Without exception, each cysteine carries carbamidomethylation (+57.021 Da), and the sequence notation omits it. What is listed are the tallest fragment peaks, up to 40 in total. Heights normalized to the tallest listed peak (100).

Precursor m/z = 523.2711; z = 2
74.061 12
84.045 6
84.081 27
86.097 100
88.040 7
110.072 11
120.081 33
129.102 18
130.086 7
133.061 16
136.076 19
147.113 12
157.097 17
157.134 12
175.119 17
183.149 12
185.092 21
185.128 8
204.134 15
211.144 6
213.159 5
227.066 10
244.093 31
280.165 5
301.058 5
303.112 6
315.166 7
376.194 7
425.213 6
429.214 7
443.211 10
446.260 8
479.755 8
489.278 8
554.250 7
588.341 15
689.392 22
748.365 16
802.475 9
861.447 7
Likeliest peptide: SPICAALEGK
Assignment confidence: 99%
PTMs: only the fixed ones; Molecular formula: C44H76N12O15S; Precursor error: +0.3 ppm; Explained intensity: 55%; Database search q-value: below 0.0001; Protein's organism: Dicentrarchus labrax
Marked peaks: 86.097 -> Imm-L/I, 84.081 -> Imm-K-17, 185.092 -> b2, 129.102 -> y1-18, 157.097 -> a2, 748.365 -> y7, 204.134 -> y2, 183.149 -> internal PI-28, 147.113 -> y1, 157.134 -> internal AL-28, 479.755 -> y9^2+, 446.260 -> y4, 185.128 -> internal AL, 130.086 -> y1-17, 861.447 -> y8, 315.166 -> y3-18, 84.045 -> Imm-E-18, 303.112 -> internal CAA, 211.144 -> internal PI, 280.165 -> b3-18

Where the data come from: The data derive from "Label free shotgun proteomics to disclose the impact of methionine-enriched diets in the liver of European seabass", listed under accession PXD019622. Sample species: Dicentrarchus labrax. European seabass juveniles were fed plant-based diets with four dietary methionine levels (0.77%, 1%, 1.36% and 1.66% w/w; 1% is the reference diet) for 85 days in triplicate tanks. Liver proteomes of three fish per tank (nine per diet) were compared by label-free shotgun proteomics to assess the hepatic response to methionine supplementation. Conditions of this sample: material: liver; time: 85 days of feeding. The sample was digested using trypsin. Data acquired on Q Exactive.